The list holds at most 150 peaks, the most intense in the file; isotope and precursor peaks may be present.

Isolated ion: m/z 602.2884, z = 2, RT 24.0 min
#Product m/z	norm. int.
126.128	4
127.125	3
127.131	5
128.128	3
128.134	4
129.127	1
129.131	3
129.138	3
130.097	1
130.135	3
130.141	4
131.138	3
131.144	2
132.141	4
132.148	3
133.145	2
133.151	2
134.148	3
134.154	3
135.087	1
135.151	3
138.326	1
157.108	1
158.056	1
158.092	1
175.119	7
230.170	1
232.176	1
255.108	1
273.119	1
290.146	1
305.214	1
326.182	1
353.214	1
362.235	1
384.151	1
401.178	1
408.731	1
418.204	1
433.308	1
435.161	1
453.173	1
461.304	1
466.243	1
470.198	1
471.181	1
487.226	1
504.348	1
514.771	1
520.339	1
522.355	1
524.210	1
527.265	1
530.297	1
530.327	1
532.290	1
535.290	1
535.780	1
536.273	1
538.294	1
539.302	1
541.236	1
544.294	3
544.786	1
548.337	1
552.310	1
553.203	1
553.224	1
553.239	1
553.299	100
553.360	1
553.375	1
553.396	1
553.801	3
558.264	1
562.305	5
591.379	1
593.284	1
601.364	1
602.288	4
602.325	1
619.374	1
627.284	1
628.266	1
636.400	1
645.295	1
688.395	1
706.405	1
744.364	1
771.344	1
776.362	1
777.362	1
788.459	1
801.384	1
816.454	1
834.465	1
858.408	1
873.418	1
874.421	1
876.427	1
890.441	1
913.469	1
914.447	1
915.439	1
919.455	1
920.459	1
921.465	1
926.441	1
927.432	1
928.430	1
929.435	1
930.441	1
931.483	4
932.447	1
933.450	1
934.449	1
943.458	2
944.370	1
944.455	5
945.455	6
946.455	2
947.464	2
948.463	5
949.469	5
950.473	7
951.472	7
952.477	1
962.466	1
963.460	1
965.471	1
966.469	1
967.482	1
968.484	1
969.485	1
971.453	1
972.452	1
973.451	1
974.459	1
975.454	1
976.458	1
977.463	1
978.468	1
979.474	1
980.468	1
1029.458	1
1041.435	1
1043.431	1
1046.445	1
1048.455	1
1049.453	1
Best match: [TMTpro]-GVSAS[Phospho]QDR [very likely, 95%]
Formula: C39[13C]7H80N13[15N]2O20P | Theoretical neutral mass: 1202.5617 Da | Mass error: +0.4 ppm | Intensity explained: 69% | Stretches of unproven order: none
Explained peaks: p-H3PO4(2+) at 553.299 | y1 at 175.119 | reporter at 127.131 | reporter at 126.128 | p(2+) at 602.288 | reporter at 132.141 | reporter at 130.141 | reporter at 128.134 | b7-H3PO4 at 931.483 | reporter at 130.135 | reporter at 135.151 | reporter at 129.138 | reporter at 134.154 | reporter at 129.131 | reporter at 127.125 | reporter at 128.128 | reporter at 134.148 | reporter at 131.138 | reporter at 132.148 | reporter at 131.144 | reporter at 133.151 | reporter at 133.145 | b2 at 461.304 | y3 at 418.204 | b5-H3PO4 at 688.395 | b3 at 548.337 | y6-H3PO4 at 645.295 | b1 at 362.235 | y1-NH3 at 158.092 | b4 at 619.374 | y7-H3PO4 at 744.364 | b6-H3PO4 at 816.454 | y2-NH3 at 273.119 | y5-H3PO4 at 558.264 | a2 at 433.308 | y2 at 290.146 | tag ion at 305.214 | y4-H3PO4 at 487.226 | b6 at 914.447 | a4 at 591.379 | p-H2O(2+) at 593.284 | y1-H2O at 157.108 | b7 at 1029.458 | y3-NH3 at 401.178 | b3-H2O at 530.327 | reporter at 129.127 | a3 at 520.339

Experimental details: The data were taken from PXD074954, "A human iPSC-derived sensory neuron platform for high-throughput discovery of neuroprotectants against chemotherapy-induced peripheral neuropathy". The material is from Homo sapiens. Recorded for this sample: run type: fraction series; extract: Fe-NTA phosphopeptide enrichment; fraction: 19. The protease used was trypsin. The instrument was Orbitrap Ascend, and the fragmentation method was HCD.